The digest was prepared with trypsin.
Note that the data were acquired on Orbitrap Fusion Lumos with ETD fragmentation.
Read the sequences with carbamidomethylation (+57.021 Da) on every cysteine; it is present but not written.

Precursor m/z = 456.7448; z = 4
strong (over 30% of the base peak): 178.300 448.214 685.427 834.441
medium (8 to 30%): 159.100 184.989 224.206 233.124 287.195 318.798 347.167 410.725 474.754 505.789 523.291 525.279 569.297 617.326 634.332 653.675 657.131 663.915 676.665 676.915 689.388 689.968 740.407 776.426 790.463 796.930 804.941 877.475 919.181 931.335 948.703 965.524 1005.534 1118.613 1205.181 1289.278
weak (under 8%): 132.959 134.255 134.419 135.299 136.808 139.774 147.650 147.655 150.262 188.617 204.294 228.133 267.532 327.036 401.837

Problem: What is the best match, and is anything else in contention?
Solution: SQNTKISTQLDFASKR 0.99

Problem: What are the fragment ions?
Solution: 159.100 is z1 +R | 287.195 is z2 +K | 410.725 is z7++ | 474.754 is z8++ +Q | 525.279 is z9++ +T | 796.930 is z14++ | 233.124 is c2 +SQ | 347.167 is c3 +N | 448.214 is c4 +T | 689.388 is c6 +KI | 776.426 is c7 +S | 877.475 is c8 +T | 1005.534 is c9 +Q | 1118.613 is c10 +L | 617.326 is c11++ +D

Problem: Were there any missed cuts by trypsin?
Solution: Missed sites: 2, after K5 and K15.